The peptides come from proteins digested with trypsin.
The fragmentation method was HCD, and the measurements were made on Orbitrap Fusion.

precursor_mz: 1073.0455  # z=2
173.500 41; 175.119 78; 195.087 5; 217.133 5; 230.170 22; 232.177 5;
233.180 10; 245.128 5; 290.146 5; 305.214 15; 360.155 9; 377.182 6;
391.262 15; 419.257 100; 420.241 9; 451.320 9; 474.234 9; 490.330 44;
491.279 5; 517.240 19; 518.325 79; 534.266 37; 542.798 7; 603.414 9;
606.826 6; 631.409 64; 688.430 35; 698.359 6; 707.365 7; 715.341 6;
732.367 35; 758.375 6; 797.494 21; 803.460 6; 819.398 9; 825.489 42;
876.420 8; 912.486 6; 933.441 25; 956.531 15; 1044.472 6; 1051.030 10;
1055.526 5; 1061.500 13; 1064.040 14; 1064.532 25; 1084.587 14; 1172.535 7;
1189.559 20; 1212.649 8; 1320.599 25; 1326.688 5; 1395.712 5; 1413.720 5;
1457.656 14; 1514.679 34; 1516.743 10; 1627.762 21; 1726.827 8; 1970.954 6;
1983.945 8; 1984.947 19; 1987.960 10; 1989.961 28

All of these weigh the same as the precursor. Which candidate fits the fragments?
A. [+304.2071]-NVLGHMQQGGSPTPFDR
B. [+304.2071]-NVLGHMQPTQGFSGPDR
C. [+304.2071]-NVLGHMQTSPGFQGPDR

Candidate A: [+304.2071]-NVLGHMQQGGSPTPFDR. Ion matches (b and y): 27 for A, 17 for B and 17 for C.

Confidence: 99%
Fragment matches: y1 = 175.119 | y2 = 290.146 | y4 = 534.266 | y6 = 732.367 | y7 = 819.398 | y8 = 876.420 | y9 = 933.441 | y10 = 1061.500 | y11 = 1189.559 | y12 = 1320.599 | y13 = 1457.656 | y14 = 1514.679 | y15 = 1627.762 | y16 = 1726.827 | b1 = 419.257 | b2 = 518.325 | b3 = 631.409 | b4 = 688.430 | b5 = 825.489 | b6 = 956.531 | b7 = 1084.587 | b8 = 1212.649 | b8++ = 606.826 | b10 = 1326.688 | b11 = 1413.720 | b11++ = 707.365 | b16 = 1970.954 | y4-NH3 = 517.240 | y6-NH3 = 715.341 | y10-NH3 = 1044.472 | y11-NH3 = 1172.535 | b11-H2O = 1395.712 | b11-H2O++ = 698.359 | a1 = 391.262 | a2 = 490.330 | a3 = 603.414 | a5 = 797.494 | p-H2O++ = 1064.040 | p-NH3++ = 1064.532 | internal GH = 195.087 | internal PF-CO = 217.133 | internal PF = 245.128 | internal PFD = 360.155 | intact tag = 305.214